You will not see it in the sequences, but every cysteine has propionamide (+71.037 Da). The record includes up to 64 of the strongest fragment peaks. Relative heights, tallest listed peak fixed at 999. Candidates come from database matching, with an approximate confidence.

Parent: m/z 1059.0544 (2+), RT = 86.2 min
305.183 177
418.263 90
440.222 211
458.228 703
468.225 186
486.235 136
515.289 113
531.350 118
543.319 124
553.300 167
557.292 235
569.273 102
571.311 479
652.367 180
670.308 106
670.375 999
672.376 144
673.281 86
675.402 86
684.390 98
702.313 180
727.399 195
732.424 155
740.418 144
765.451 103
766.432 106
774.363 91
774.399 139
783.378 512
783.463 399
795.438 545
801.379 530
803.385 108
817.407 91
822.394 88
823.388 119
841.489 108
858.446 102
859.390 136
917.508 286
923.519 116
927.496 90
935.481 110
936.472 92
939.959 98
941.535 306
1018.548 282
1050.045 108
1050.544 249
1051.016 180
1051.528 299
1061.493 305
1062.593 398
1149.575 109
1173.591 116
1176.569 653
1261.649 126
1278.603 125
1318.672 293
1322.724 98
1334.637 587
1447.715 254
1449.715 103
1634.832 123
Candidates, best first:
#1 ISEQIVIGTPGTVLDWCSK, probability 90%
Modifications: only the fixed ones | Calculated mass: 2116.0874 Da | Mass error: +3.2 ppm | Order not shown by the fragments: I1-Q4, G8-T9, P10-V13, L14-K19
Annotation:
305.183 177 unknown
418.263 90 unknown
440.222 211 b4-18
458.228 703 b4
468.225 186 unknown
486.235 136 unknown
515.289 113 unknown
531.350 118 unknown
543.319 124 a5
553.300 167 b5-18
557.292 235 unknown
569.273 102 unknown
571.311 479 b5
652.367 180 b6-18
670.308 106 unknown
670.375 999 b6
672.376 144 unknown
673.281 86 unknown
675.402 86 unknown
684.390 98 unknown
702.313 180 unknown
727.399 195 unknown
732.424 155 unknown
740.418 144 unknown
765.451 103 b7-18
766.432 106 b7-17
774.363 91 unknown
774.399 139 unknown
783.378 512 unknown
783.463 399 b7
795.438 545 unknown
801.379 530 unknown
803.385 108 unknown
817.407 91 unknown
822.394 88 y6
823.388 119 unknown
841.489 108 unknown
858.446 102 unknown
859.390 136 unknown
917.508 286 unknown
923.519 116 b9-18
927.496 90 unknown
935.481 110 unknown
936.472 92 unknown
939.959 98 unknown
941.535 306 b9
1018.548 282 unknown
1050.045 108 p-18(2+)
1050.544 249 p-17(2+)
1051.016 180 unknown
1051.528 299 unknown
1061.493 305 y9-18
1062.593 398 unknown
1149.575 109 unknown
1173.591 116 unknown
1176.569 653 y10
1261.649 126 unknown
1278.603 125 unknown
1318.672 293 unknown
1322.724 98 unknown
1334.637 587 y12
1447.715 254 y13
1449.715 103 unknown
1634.832 123 unknown
Likely also present: EIGWTDVGGWTGQGGSILGTK (2+, m/z 1060.03): 305.183 is y3, 486.235 is b4, 531.350 is y5, 675.402 is y7, 702.313 is b6, 732.424 is y8, 801.379 is b7, 917.508 is y10, 1018.548 is y11, 1261.649 is y13, 1318.672 is y14

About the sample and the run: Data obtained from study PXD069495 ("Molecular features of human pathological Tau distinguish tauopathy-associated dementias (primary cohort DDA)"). The biological source of the sample is Homo sapiens. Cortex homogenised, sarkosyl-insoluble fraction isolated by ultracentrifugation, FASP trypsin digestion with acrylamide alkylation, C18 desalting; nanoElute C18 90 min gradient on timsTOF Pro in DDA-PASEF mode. Experimental condition: material: cerebral cortex; clinical group: chronic traumatic encephalopathy; extract: sarkosyl-insoluble fraction. enzyme=trypsin. Instrument: timsTOF Pro.